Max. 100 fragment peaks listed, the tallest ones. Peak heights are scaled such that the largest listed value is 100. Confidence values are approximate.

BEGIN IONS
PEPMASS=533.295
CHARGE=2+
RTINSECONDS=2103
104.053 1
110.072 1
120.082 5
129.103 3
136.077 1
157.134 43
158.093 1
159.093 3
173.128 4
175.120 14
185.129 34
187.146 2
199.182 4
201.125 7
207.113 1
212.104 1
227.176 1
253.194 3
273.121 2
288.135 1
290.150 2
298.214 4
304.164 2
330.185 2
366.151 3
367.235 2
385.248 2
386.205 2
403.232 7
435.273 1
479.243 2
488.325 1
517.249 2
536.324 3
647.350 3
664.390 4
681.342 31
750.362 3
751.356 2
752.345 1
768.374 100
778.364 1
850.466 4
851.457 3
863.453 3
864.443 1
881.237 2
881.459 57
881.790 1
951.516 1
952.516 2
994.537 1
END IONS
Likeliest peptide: ALISFMLDR (99%)
Molecular formula: C48H80N12O13S | Matched intensity: 87% | Bonds covered: 7 of 8 | Protein match: Serine--tRNA ligase (serS, A0A8S0W1T1) | Observed mass: 1064.575 Da
Ion assignments: 104.053 immonium M; 120.082 immonium F; 157.134 a2; 158.093 y1-17; 173.128 internal IS-28; 175.120 y1; 185.129 b2; 199.182 internal LI-28; 201.125 internal IS; 227.176 internal LI; 273.121 y2-17; 290.150 y2; 298.214 b3; 366.151 internal SFM; 367.235 b4-18; 385.248 b4; 386.205 y3-17; 403.232 y3; 517.249 y4-17; 681.342 y5; 750.362 y6-18; 751.356 y6-17; 768.374 y6; 863.453 y7-18; 881.459 y7; 994.537 y8

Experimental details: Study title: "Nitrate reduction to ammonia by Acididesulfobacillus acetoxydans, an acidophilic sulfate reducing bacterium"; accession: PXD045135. Species sampled: Acididesulfobacillus acetoxydans. Cells sonicated, proteins reduced, alkylated, captured by protein aggregation capture, trypsin digested, C8 cleanup; nanoLC EASY-nLC1000 C18 50 min gradient, Orbitrap Exploris 480 DDA, MaxQuant LFQ. Experimental condition: strain: DSM 29876; material: cells; medium: anoxic basal medium with glycerol and yeast extract; time: mid-exponential phase; treatment: nitrate as electron acceptor (20 mM nitrate). Proteolytic enzyme: trypsin. MS instrument: Orbitrap Exploris 480 | fragmentation: HCD.